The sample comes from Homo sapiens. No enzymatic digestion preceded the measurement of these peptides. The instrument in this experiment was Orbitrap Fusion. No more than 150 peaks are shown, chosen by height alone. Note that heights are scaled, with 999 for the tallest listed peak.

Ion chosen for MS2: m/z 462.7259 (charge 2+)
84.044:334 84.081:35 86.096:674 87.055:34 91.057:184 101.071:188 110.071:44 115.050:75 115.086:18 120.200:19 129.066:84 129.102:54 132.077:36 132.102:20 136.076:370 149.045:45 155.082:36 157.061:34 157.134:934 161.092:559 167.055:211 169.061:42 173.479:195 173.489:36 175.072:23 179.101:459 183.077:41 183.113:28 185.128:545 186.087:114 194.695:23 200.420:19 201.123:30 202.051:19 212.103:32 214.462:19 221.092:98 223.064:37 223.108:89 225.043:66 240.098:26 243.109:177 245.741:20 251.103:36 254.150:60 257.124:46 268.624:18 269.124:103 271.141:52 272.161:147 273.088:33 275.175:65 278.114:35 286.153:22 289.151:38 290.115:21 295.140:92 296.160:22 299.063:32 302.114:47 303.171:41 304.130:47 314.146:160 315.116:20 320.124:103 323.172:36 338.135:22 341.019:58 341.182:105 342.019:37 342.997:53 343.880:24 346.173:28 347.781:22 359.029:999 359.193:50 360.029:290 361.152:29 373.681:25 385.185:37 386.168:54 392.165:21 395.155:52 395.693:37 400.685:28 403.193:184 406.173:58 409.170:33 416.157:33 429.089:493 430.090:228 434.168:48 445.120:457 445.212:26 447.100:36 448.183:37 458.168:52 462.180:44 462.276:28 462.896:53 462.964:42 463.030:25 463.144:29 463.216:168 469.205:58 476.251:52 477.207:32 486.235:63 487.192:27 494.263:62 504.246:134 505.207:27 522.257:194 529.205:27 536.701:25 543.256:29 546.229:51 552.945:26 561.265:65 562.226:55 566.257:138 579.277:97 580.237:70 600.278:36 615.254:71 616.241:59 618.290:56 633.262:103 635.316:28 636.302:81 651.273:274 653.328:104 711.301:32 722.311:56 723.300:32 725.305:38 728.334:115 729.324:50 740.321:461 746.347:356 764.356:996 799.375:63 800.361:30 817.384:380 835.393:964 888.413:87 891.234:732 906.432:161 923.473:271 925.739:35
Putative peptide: ALSSYGGQAA (0.99)
Mods: none; Formula: C39H61N11O15; Matched intensity: 52%; Backbone bonds with an ion: 8 of 9; Source protein: RNA-binding protein 14 (RBM14, Q96PK6); Organism: Homo sapiens
Identified fragments: 764.36 b8 | 835.39 b9 | 157.13 a2 | 86.10 immonium L/I | 161.09 y2 | 185.13 b2 | 740.32 y8 | 817.38 b9-H2O | 136.08 immonium Y | 746.35 b8-H2O | 84.04 immonium Q-NH3 | 522.26 b5 | 101.07 immonium Q | 403.19 y5 | 243.11 internal GGQ | 314.15 internal GGQA | 272.16 b3 | 566.26 y6 | 504.25 b5-H2O | 186.09 internal GQ | 341.18 b4-H2O | 320.12 internal SSY-H2O | 221.09 internal YG | 579.28 b6 | 223.11 internal SY-CO | 636.30 b7 | 115.05 internal GG | 561.27 b6-H2O | 494.26 a5 | 254.15 b3-H2O | 406.17 internal YGGQ | 722.31 y8-H2O | 618.29 b7-H2O | 386.17 y5-NH3 | 395.16 internal SSYG | 271.14 y3-H2O | 359.19 b4 | 257.12 internal GQA | 289.15 y3 | 251.10 internal SY | 278.11 internal YGG | 87.06 internal GG-CO | 157.06 internal SS-H2O | 723.30 y8-NH3 | 201.12 internal LS | 346.17 y4 | 183.11 internal LS-H2O | 175.07 internal SS | 338.14 internal SSY